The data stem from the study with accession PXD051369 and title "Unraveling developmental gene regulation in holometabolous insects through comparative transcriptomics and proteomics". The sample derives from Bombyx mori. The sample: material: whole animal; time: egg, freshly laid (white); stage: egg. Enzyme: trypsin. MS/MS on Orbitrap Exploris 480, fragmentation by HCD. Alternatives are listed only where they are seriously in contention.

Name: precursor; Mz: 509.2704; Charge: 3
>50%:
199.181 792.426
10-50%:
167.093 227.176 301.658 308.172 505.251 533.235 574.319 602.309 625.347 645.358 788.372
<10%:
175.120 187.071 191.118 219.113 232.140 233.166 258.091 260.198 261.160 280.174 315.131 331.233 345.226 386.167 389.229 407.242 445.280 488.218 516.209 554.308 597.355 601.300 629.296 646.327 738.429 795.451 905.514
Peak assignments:
167.09 a1
175.12 y1
232.14 y2
280.17 a2
301.66 y5^2
308.17 b2
345.23 y3
389.23 b3-18
407.24 b3
505.25 y4
554.31 b4
597.36 a5
601.30 y11-17^2
602.31 y5
625.35 b5
738.43 b6
788.37 y7
795.45 b7
Top hit: H(+57.02)LVFAIGEPC(+57.02)IGR [50%] or (+57.02)-HLVFAIGEPC(+57.02)IGR [20%]
Precursor neutral mass: 1524.789 Da